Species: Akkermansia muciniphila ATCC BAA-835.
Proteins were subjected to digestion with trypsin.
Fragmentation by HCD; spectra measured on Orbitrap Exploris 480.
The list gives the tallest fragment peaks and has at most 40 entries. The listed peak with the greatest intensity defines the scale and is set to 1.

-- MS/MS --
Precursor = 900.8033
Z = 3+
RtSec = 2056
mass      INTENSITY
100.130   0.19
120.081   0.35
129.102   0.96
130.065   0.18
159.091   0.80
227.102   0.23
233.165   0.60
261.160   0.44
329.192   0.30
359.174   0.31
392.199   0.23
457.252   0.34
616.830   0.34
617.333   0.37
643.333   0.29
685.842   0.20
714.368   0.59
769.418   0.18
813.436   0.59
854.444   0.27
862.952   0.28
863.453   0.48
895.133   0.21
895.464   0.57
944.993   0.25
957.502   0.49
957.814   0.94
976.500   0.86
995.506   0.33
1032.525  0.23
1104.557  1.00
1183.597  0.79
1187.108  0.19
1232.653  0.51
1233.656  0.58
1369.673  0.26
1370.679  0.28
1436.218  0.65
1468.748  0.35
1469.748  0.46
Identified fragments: 457.252 is y5; 643.333 is y6 +W; 714.368 is y7 +A; 813.436 is y8 +V; 976.500 is y9 +Y; 1104.557 is y10 +Q; 1232.653 is y11 +K; 616.830 is y11++; 329.192 is b3 +ATR; 769.418 is b7; 957.502 is b9 +TS; 1183.597 is b11 +PE; 1369.673 is b12 +W; 1468.748 is b13 +V; 862.952 is b15++ +KQ; 863.453 is y15-H2O++; 854.444 is b15-NH3++; 895.133 is parent-NH3+++; 227.102 is int. PE; 159.091 is immonium W; 617.333 is y11++ M+1; 895.464 is parent-NH3+++ M+1; 1233.656 is y11 M+1; 1370.679 is b12 M+1; 1469.748 is b13 M+1
Candidates, best first: {"ATRPTLETSPEWVKQYVAWGAGPR": "high"}
Chemical formula: C123H186N34O35 | Calculated monoisotopic mass: 2699.3820 Da | Precursor error: +2.3 ppm | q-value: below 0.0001 | From protein: ATPase associated with various cellular activities AAA_3 (Amuc_2119, B2UPQ0) | Protein's organism: Akkermansia muciniphila | Measured neutral mass: 2699.388 Da | Order taken from the database: A1-R3, P4-E7, T8-S9, P10-E11, G20-R24